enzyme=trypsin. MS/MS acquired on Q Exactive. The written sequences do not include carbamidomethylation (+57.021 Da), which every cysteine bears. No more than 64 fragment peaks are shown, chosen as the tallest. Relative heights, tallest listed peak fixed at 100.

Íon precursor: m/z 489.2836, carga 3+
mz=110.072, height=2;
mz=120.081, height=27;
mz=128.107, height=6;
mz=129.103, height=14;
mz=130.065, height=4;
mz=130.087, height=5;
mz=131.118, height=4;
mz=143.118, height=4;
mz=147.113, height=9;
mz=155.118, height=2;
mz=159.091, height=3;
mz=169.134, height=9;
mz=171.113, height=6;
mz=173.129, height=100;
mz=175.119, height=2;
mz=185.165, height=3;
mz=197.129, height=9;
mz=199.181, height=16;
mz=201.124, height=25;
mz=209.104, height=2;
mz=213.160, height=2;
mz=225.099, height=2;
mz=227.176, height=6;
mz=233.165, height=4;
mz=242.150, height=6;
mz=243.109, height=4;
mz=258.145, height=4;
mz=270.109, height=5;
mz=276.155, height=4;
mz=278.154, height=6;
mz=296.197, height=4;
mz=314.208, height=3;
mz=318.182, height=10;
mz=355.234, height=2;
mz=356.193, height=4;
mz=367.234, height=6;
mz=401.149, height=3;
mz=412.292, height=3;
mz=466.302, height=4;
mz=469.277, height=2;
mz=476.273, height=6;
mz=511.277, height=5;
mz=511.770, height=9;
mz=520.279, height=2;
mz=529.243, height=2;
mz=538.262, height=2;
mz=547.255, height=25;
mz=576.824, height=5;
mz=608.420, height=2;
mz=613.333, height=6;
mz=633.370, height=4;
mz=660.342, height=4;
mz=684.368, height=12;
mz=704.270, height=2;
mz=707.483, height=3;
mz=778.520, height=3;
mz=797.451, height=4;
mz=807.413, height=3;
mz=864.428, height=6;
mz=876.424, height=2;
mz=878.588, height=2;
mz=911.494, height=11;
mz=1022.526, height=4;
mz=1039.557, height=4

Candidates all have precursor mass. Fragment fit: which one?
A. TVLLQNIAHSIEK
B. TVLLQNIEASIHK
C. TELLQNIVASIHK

Option A. A count of matched b and y ions gives 13 for A, 10 for B and 1 for C.

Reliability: very strong, 99%
Matched peaks: 147.113 = y1; 276.155 = y2; 476.273 = y4; 613.333 = y5; 684.368 = y6; 797.451 = y7; 911.494 = y8; 1039.557 = y9; 520.279 = y9^2+; 576.824 = y10^2+; 633.370 = y11^2+; 201.124 = b2; 314.208 = b3; 129.103 = y1-H2O; 130.087 = y1-NH3; 258.145 = y2-H2O; 1022.526 = y9-NH3; 511.277 = y9-H2O^2+; 511.770 = y9-NH3^2+; 296.197 = b3-H2O; 173.129 = a2; 185.165 = internal VL-CO; 199.181 = internal LL-CO; 209.104 = internal AH; 213.160 = internal VL; 225.099 = internal HS; 227.176 = internal LL; 242.150 = internal LQ; 243.109 = internal QN; 355.234 = internal LLQ; 356.193 = internal LQN; 469.277 = internal LLQN; 110.072 = imm. H